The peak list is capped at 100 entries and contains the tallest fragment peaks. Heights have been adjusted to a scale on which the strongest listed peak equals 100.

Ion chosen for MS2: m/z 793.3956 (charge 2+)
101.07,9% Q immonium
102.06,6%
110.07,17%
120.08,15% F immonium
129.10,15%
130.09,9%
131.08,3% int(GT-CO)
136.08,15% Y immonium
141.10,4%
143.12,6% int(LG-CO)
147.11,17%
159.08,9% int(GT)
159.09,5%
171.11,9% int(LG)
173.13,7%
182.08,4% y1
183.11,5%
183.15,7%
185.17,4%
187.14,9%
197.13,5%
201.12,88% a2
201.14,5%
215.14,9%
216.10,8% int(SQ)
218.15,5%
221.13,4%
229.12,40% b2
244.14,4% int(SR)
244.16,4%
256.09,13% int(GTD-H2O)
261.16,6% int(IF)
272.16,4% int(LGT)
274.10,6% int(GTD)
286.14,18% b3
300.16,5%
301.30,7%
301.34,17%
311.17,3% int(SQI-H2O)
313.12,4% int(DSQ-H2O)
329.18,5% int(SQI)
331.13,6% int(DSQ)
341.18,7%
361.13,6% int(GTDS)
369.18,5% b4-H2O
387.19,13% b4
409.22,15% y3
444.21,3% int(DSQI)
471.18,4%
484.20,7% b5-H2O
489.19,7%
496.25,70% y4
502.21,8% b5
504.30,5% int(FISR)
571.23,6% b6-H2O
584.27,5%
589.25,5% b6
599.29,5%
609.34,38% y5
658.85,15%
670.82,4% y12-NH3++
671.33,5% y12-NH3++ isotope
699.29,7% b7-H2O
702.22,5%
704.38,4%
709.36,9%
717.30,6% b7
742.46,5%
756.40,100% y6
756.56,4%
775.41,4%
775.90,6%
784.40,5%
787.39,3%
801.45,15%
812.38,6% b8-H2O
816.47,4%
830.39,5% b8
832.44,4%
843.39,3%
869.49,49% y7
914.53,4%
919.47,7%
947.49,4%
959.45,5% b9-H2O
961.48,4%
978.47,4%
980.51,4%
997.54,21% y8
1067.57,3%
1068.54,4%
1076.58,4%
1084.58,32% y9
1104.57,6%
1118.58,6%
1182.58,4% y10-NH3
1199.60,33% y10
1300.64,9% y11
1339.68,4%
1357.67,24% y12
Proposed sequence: DLGTDSQIFISRAY (0.99)
PTMs: none; Precursor mass error: -1.1 ppm; Intensity explained: 70%; Bonds covered: 11 of 13; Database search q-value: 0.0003; Organism: Mus musculus; Neutral mass: 1584.777 Da; Residues whose order the peaks leave open: D1-L2, R12-A13

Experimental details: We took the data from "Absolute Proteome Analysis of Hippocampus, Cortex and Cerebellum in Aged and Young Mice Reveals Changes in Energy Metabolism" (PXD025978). The sample originates from Mus musculus. Experimental condition: strain: C57BL/10J; extract: SDS lysate, MED FASP LysC and trypsin digest. The protease here was trypsin. Measured on Q Exactive HF (HCD).